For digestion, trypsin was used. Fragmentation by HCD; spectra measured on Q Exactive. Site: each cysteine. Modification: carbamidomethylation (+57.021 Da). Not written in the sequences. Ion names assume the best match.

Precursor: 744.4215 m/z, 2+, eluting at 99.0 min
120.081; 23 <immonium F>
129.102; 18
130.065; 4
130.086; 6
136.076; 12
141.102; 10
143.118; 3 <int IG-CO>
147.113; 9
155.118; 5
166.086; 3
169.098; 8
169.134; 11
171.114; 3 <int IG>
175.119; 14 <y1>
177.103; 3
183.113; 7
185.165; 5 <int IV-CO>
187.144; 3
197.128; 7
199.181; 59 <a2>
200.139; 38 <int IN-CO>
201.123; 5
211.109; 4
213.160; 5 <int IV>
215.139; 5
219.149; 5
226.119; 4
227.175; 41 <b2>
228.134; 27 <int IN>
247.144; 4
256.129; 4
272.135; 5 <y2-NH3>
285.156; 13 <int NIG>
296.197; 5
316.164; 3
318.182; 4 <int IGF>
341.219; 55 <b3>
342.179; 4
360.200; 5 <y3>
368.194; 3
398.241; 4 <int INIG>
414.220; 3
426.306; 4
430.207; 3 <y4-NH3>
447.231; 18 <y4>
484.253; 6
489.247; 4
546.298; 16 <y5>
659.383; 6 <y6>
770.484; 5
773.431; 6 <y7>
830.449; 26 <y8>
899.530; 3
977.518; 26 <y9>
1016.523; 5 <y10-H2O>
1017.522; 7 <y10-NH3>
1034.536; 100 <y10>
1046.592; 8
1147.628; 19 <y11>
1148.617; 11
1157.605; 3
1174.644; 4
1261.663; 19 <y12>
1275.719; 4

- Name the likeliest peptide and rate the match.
  LINIGFGNIVSANR, probability 0.99

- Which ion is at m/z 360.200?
  m/z 360.200: y3, the last 3 residues (ANR), charge 1+.

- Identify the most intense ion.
  That's y10 at m/z 1034.536, in other words the last 10 residues (GFGNIVSANR), charge 1+.

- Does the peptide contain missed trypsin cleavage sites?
  No missed cleavages.